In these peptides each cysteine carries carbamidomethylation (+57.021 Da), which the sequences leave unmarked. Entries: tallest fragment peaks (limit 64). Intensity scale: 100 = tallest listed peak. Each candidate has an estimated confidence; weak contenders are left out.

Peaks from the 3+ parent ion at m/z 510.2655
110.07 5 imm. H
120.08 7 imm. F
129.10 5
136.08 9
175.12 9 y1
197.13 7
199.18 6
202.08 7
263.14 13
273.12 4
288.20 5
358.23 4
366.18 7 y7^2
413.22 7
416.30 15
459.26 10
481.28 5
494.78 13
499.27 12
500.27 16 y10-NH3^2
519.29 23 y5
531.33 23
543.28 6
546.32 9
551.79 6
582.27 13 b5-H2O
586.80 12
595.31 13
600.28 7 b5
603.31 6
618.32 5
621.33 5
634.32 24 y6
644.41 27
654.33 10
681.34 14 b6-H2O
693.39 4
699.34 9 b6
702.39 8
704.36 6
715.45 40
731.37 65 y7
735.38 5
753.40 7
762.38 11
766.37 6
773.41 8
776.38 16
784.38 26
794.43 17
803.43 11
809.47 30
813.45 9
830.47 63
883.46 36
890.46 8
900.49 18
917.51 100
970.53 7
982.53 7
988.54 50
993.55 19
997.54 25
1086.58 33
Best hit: HLDFSVVPDSVASR
Assignment confidence: very likely
PTMs: none | Monoisotopic mass: 1527.7682 Da | Matched intensity: 20% | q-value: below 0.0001 | Source protein: NUC173 domain protein (BN1205_046360, B9QFR6) | Location: 332-345 | Precursor neutral mass: 1527.775 Da | Order taken from the database: H1-S5, S10-S13

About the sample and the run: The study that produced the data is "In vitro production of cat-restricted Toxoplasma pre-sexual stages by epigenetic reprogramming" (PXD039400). Species listed for the study: Homo sapiens and Toxoplasma gondii RH. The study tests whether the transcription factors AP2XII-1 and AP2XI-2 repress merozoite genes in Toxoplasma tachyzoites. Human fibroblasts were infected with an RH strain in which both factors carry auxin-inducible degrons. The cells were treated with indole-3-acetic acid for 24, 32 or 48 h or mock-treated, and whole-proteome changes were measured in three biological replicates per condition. Conditions of this sample: strain: RH AP2XII-1 mAID / AP2XI-2 mAID; material: infected human foreskin fibroblast cells; genotype: AP2XII-1 and AP2XI-2 conditional double knockdown (auxin-inducible degron); treatment: indole-3-acetic acid (AP2 depletion); time: 48 h; medium: DMEM with 10% fetal bovine serum. Digestion: trypsin. The instrument in this experiment was Q Exactive HF.